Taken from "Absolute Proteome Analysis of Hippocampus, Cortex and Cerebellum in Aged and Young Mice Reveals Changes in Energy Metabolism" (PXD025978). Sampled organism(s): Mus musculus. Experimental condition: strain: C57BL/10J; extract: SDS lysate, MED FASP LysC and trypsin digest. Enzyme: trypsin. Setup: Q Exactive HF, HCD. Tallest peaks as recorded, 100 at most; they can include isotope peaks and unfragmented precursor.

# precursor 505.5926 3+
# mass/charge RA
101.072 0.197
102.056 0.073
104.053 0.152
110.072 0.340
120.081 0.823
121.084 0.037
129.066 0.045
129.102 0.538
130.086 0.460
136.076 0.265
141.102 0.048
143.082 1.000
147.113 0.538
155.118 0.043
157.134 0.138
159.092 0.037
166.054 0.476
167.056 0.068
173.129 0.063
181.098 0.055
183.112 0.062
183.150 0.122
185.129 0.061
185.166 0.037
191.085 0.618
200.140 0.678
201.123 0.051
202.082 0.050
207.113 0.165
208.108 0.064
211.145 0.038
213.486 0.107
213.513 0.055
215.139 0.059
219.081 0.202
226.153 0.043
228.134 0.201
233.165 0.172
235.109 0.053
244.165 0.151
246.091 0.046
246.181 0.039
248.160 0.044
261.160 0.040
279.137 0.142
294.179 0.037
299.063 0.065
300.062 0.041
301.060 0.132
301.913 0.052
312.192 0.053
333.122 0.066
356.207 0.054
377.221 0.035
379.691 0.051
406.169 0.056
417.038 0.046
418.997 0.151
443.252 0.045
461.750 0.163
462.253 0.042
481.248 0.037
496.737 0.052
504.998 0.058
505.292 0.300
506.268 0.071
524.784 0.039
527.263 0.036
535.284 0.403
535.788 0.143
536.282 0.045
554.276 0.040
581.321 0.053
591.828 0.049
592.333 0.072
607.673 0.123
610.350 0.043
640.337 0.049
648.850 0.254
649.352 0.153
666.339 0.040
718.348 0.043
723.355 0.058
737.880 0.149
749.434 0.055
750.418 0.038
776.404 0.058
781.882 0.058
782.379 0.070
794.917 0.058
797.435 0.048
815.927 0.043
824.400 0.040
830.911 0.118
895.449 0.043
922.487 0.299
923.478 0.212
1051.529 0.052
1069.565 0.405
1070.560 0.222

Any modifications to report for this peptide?
The answer is no.

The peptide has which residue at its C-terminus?
K, lysine.

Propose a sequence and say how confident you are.
SMNIFGGFRQMVK (confidence 99%)

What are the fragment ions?
101.072 [imm Q], 104.053 [imm M], 120.081 [imm F], 121.084 [imm F 13C], 129.102 [y1-H2O], 130.086 [y1-NH3], 147.113 [y1], 191.085 [a2], 219.081 [b2], 246.181 [y2], 333.122 [b3], 377.221 [y3], 461.750 [y8++], 462.253 [y8++ 13C], 496.737 [b9-H2O++], 535.284 [y9++], 535.788 [y9++ 13C], 591.828 [y10++], 592.333 [y10++ 13C], 640.337 [y11-NH3++], 648.850 [y11++], 649.352 [y11++ 13C], 922.487 [y8], 1069.565 [y9], 1070.560 [y9 13C]

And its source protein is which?
Mitochondrial adenyl nucleotide antiporter SLC25A24 (Slc25a24, Q8BMD8), residues 229 to 241.

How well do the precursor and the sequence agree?
Using the theoretical m/z of 505.5917, one obtains an error of +1.7 ppm.

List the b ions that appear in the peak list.
b2 and b3.

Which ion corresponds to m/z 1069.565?
It is y9 at m/z 1069.565: the last 9 residues (FGGFRQMVK), charge 1+.